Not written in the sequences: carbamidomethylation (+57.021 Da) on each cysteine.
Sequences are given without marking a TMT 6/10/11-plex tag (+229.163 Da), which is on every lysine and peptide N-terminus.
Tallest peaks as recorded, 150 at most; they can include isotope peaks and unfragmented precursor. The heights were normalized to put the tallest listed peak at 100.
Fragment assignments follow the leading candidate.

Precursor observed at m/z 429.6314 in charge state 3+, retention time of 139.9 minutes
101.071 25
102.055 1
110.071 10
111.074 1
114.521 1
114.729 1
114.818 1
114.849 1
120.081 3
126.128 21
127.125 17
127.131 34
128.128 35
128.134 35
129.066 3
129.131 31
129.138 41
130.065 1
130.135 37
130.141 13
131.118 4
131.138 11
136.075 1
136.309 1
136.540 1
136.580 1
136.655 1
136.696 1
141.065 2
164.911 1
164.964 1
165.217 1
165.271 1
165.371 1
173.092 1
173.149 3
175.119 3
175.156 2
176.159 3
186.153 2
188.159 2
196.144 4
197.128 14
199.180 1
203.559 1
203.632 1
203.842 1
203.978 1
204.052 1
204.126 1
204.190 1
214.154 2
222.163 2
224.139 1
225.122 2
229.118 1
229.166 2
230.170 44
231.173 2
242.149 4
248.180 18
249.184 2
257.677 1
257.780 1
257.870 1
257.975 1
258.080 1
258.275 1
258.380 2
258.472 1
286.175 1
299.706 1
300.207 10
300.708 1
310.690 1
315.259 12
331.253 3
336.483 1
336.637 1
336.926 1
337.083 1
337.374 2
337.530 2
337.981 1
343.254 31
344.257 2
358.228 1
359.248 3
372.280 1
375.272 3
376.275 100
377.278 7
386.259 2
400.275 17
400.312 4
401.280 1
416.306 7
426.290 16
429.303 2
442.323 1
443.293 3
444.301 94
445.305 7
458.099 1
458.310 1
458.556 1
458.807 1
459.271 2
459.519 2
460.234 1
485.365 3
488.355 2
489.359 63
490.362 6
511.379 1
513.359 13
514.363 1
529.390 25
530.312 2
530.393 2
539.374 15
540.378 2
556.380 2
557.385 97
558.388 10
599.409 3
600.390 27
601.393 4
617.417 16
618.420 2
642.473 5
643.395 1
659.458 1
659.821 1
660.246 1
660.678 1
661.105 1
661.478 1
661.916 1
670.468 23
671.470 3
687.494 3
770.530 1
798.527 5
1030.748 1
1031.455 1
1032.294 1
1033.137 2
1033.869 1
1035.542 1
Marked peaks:
* 376.275 = y1 +K
* 489.359 = y2 +L
* 617.417 = y3 +Q
* 343.254 = b1 +L
* 444.301 = b2 +T
* 557.385 = b3 +L
* 670.468 = b4 +L
* 798.527 = b5 +Q
* 359.248 = y1-NH3
* 599.409 = y3-H2O
* 600.390 = y3-NH3
* 426.290 = b2-H2O
* 539.374 = b3-H2O
* 315.259 = a1
* 416.306 = a2
* 529.390 = a3
* 642.473 = a4
* 770.530 = a5
* 214.154 = LQ-CO internal
* 242.149 = LQ internal
* 101.071 = imm. Q
* 230.170 = cleaved tag
* 126.128 = reporter ion
* 127.125 = reporter ion
* 127.131 = reporter ion
* 128.128 = reporter ion
* 128.134 = reporter ion
* 129.131 = reporter ion
* 129.138 = reporter ion
* 130.135 = reporter ion
* 130.141 = reporter ion
* 131.138 = reporter ion
* 231.173 = cleaved tag 13C
* 344.257 = b1 13C
* 377.278 = y1 13C
* 445.305 = b2 13C
* 490.362 = y2 13C
* 530.393 = a3 13C
* 540.378 = b3-H2O 13C
* 558.388 = b3 13C
* 601.393 = y3-NH3 13C
* 618.420 = y3 13C
* 671.470 = b4 13C
First choice: LTLLQLK
P(correct): 0.98
Mods: only the fixed ones; Backbone bonds with an ion: 6 of 6; Organism: Mus musculus; Order taken from the database: none

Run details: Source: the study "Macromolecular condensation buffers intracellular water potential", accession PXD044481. Sample origin: Mus musculus. Recorded for this sample: material: primary lung fibroblasts; tmt channels: control, hypoosmotic, hyperosmotic, low temperature, high temperature (duplicates) mixed in one run. Proteins were digested with trypsin. The measurements used Q Exactive as the mass spectrometer and HCD for fragmentation.